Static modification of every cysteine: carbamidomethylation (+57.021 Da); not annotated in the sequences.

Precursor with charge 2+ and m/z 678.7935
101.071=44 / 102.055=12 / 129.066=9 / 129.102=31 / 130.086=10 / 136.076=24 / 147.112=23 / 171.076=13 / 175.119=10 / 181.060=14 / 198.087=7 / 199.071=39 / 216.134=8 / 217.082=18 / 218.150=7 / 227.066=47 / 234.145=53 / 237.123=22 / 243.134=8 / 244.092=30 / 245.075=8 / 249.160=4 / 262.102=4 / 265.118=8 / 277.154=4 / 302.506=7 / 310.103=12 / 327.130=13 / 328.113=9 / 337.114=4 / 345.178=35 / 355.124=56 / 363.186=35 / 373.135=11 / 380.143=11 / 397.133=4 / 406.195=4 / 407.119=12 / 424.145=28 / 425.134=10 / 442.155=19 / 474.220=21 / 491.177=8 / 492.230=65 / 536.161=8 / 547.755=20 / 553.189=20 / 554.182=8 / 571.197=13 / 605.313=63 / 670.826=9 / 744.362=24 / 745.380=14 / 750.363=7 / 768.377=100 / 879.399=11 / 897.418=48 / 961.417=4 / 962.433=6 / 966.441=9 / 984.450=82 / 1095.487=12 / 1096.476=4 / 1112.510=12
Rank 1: EDQSEYLEESK, confident
Calculated monoisotopic mass: 1355.5729 Da
Intensity explained: 73%
Backbone bonds with an ion: 9 of 10
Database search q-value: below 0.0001
From protein: Heat shock protein 83 (A0A7M7GKI1)
Residues: 191-201
Measured neutral mass: 1355.572 Da
Residues whose order the peaks leave open: E1-D2
Annotated peaks:
101.071=44 "Q immonium" / 102.055=12 "a1" / 129.066=9 "unassigned" / 129.102=31 "y1-H2O" / 130.086=10 "y1-NH3" / 136.076=24 "Y immonium" / 147.112=23 "y1" / 171.076=13 "unassigned" / 175.119=10 "unassigned" / 181.060=14 "unassigned" / 198.087=7 "unassigned" / 199.071=39 "unassigned" / 216.134=8 "y2-H2O" / 217.082=18 "a2" / 218.150=7 "unassigned" / 227.066=47 "b2-H2O" / 234.145=53 "y2" / 237.123=22 "unassigned" / 243.134=8 "internal-LE" / 244.092=30 "internal-DQ" / 245.075=8 "b2" / 249.160=4 "internal-YL-CO" / 262.102=4 "unassigned" / 265.118=8 "unassigned" / 277.154=4 "internal-YL" / 302.506=7 "unassigned" / 310.103=12 "unassigned" / 327.130=13 "unassigned" / 328.113=9 "unassigned" / 337.114=4 "unassigned" / 345.178=35 "y3-H2O" / 355.124=56 "b3-H2O" / 363.186=35 "y3" / 373.135=11 "b3" / 380.143=11 "internal-SEY" / 397.133=4 "unassigned" / 406.195=4 "internal-EYL" / 407.119=12 "unassigned" / 424.145=28 "unassigned" / 425.134=10 "unassigned" / 442.155=19 "b4-H2O" / 474.220=21 "y4-H2O" / 491.177=8 "unassigned" / 492.230=65 "y4" / 536.161=8 "unassigned" / 547.755=20 "y9-H2O++" / 553.189=20 "unassigned" / 554.182=8 "unassigned" / 571.197=13 "b5-H2O" / 605.313=63 "y5" / 670.826=9 "unassigned" / 744.362=24 "unassigned" / 745.380=14 "unassigned" / 750.363=7 "y6-H2O" / 768.377=100 "y6" / 879.399=11 "unassigned" / 897.418=48 "y7" / 961.417=4 "unassigned" / 962.433=6 "unassigned" / 966.441=9 "y8-H2O" / 984.450=82 "y8" / 1095.487=12 "y9-NH3" / 1096.476=4 "unassigned" / 1112.510=12 "y9"

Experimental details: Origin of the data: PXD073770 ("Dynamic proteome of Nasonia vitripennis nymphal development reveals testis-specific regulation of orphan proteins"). Sample from Nasonia vitripennis. The sample was digested using trypsin. The measurements were made on Q Exactive HF.